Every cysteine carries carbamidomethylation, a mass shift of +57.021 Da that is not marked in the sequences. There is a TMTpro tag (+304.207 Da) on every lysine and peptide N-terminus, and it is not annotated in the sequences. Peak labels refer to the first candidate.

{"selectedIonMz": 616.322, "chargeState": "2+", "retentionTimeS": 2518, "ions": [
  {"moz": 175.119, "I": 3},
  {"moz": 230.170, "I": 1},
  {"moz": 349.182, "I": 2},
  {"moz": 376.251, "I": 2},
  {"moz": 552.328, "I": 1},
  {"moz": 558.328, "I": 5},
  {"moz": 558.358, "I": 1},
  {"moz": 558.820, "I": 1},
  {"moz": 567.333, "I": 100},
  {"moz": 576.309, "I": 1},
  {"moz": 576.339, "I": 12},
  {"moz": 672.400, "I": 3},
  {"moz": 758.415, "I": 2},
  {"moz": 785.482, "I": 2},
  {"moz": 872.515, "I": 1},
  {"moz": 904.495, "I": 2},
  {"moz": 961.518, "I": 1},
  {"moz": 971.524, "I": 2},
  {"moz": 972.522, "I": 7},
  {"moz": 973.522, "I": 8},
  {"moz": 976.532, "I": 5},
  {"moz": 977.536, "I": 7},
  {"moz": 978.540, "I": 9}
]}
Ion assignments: {"567.33": "precursor-H3PO4(2+)", "175.12": "y1", "672.40": "b4-H3PO4", "376.25": "b1", "758.42": "y7-H3PO4", "785.48": "b5-H3PO4", "349.18": "y3", "872.52": "b6-H3PO4", "576.31": "y5", "558.36": "b3-H3PO4"}
First choice: ALS(ph)NLSSR - 0.99
Chemical formula: C42[13C]7H88N13[15N]2O19P
Theoretical neutral mass: 1230.6294 Da
Explained intensity: 65%
Cleavages seen: 4 of 7
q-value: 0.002
Protein: Phosphatidate cytidylyltransferase 2 (CDS2, O95674)
Species: Homo sapiens
Order taken from the database: L2-S3, N4-L5

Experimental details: The sample was sourced from Homo sapiens. Conditions of this sample: run type: fraction series; extract: Fe-NTA phosphopeptide enrichment; fraction: 18. Protein cleavage by trypsin. For these measurements the instrument was Orbitrap Ascend and fragmentation was done by HCD.